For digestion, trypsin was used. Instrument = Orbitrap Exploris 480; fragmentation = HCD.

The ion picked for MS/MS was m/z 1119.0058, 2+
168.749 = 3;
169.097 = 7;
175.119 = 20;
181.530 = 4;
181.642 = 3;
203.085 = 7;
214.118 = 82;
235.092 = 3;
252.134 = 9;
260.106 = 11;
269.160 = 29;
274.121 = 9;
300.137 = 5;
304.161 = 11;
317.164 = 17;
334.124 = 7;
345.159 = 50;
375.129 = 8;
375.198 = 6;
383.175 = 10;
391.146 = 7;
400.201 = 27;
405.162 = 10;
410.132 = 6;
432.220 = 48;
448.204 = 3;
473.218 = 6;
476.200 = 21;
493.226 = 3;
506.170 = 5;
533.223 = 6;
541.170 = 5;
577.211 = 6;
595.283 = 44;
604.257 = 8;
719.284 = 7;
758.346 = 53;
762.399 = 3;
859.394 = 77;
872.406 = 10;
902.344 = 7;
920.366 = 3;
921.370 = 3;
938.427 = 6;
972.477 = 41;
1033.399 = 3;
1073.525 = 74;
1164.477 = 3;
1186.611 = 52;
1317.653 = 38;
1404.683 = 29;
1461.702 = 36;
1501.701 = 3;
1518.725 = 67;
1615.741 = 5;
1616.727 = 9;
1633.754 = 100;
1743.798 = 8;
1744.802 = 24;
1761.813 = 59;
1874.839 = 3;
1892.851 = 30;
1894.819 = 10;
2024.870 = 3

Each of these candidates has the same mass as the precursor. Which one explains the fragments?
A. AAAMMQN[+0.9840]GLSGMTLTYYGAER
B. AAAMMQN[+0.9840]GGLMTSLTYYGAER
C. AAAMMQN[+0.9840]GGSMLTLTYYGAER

The peptide is AAAMMQN[+0.9840]GGSMLTLTYYGAER (C). Number of matched b and y ions: 20 for A, 19 for B and 24 for C.

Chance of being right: 0.99
Assignments:
ion	m/z
y1	175.119
AM internal	203.085
b3	214.118
MQ internal	260.106
AAM internal	274.121
y2	304.161
a4	317.164
AMM internal	334.124
b4	345.159
y3	375.198
MMQ internal	391.146
AAMM internal	405.162
y4	432.220
a5	448.204
b5	476.200
MMQN[+0.9840] internal	506.170
y5	595.283
b6	604.257
b7	719.284
y6	758.346
y7	859.394
y16-H2O^2	872.406
b10-H2O	902.344
b10	920.366
b10 M+1	921.370
y8	972.477
b11-H2O	1033.399
y9	1073.525
b12	1164.477
y10	1186.611
y11	1317.653
y12	1404.683
y13	1461.702
y14-NH3	1501.701
y14	1518.725
y15-H2O	1615.741
y15-NH3	1616.727
y15	1633.754
y16-H2O	1743.798
y16	1761.813
y17-H2O	1874.839
y17	1892.851